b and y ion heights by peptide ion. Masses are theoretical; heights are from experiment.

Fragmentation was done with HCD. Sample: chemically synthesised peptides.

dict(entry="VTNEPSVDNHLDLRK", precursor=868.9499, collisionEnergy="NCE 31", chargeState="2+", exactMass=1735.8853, mz=np.array([147.113,201.123,303.214,315.166,416.298,444.209,531.325,555.307,598.823,628.294,644.409,647.349,711.870,727.362,768.892,781.468,795.897,819.416,842.389,895.511,1010.538,1093.491,1109.606,1196.638,1206.575,1293.691,1321.602,1422.734,1434.686,1536.776]), intensity=np.array([20,110,90,190,639,250,170,30,50,30,120,889,80,40,200,100,50,190,40,320,230,40,70,130,50,999,150,50,20,50]), annotation=["y1+","b2+","y2+","b3+","y3+","b4+","y4+","y9++","y10++","b6+","y5+","y11++","y12++","b7+","y13++","y6+","b14++","y14++","b8+","y7+","y8+","b10+","y9+","y10+","b11+","y11+","b12+","y12+","b13+","y13+"])

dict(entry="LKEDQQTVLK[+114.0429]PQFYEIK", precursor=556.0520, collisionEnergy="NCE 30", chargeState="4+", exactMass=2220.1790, mz=np.array([147.113,242.186,243.632,260.197,307.661,350.189,371.229,371.690,389.239,422.214,427.240,462.745,465.593,486.256,528.290,552.303,583.814,614.314,640.356,649.359,689.890,692.365,699.371,703.372,740.414,742.373,761.915,827.430,843.421,924.483,942.489,1055.573,1166.620,1279.704]), intensity=np.array([110,120,10,200,90,20,80,60,50,80,30,230,10,90,10,230,270,100,270,20,80,20,280,30,50,70,10,80,90,999,50,40,50,20]), annotation=["y1+","b2+","b4++","y2+","b5++","y5++","b3+","b6++","y3+","b7++","y9+++","y7++","b11+++","b4+","b9++","y4+","y8++","b5+","y9++","b10++","y10++","b16+++","y5+","y16+++","y11++","b6+","b12++","y6+","b7+","y7+","b8+","b9+","y8+","y9+"])

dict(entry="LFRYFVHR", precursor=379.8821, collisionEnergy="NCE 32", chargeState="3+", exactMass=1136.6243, mz=np.array([156.593,175.119,206.127,209.134,261.160,312.178,361.193,411.246,417.261,439.243,512.777,558.315,580.324,721.378,727.393,826.461]), intensity=np.array([50,759,20,10,20,320,10,210,80,210,999,100,50,190,70,20]), annotation=["y2++","y1+","y3++","b3++","b2+","y2+","y5++","y3+","b3+","y6++","y7++","y4+","b4+","y5+","b5+","b6+"])

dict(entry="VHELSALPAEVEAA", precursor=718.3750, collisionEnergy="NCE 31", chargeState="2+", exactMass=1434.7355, mz=np.array([161.092,237.135,290.135,366.177,375.711,389.203,424.237,459.756,479.261,524.277,566.293,573.811,637.330,638.333,686.336,750.414,799.420,847.467,918.504,1047.547,1146.615,1275.658]), intensity=np.array([150,70,50,80,20,30,150,140,80,350,50,110,310,90,130,999,10,20,120,350,80,30]), annotation=["y2+","b2+","y3+","b3+","b7++","y4+","b8++","b9++","b4+","b10++","b5+","b11++","b6+","b12++","y7+","b7+","y8+","b8+","b9+","b10+","b11+","b12+"])